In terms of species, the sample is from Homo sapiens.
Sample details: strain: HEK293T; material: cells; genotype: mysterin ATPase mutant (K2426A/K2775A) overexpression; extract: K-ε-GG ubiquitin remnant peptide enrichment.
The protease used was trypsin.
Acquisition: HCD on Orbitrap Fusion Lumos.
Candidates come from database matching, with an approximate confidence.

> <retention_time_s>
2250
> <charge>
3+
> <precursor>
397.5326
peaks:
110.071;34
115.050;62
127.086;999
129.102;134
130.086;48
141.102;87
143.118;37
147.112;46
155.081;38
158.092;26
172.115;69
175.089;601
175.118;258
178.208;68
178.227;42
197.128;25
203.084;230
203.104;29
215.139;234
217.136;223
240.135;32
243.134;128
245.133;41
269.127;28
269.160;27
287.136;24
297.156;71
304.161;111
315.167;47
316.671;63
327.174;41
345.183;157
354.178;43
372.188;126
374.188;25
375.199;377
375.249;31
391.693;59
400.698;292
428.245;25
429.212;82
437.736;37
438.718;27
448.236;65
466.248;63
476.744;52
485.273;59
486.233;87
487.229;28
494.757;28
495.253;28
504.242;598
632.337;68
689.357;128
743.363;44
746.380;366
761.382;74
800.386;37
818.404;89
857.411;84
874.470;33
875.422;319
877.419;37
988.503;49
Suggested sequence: AMLEK(gg)EAER (0.99)
Modifications: a diglycine remnant of ubiquitin on K5 | Molecular formula: C48H83N15O18S | Calculated monoisotopic mass: 1189.5761 Da | Matched intensity: 54% | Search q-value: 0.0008 | Order taken from the database: A1-M2
Fragment annotation:
175.118	y1+
304.161	y2+
375.199	y3+
504.242	y4+
746.380	y5+
875.422	y6+
988.503	y7+
494.757	y7++
203.084	b2+
158.092	y1-NH3+
287.136	y2-NH3+
486.233	y4-H2O+
857.411	y6-H2O+
429.212	y6-H2O++
175.089	a2+
215.139	int(LE-CO)
217.136	int(ML-CO)
243.134	int(LE)
245.133	int(ML)
354.178	int(EK(gg)-H2O)
372.188	int(EK(gg))
485.273	int(LEK(gg))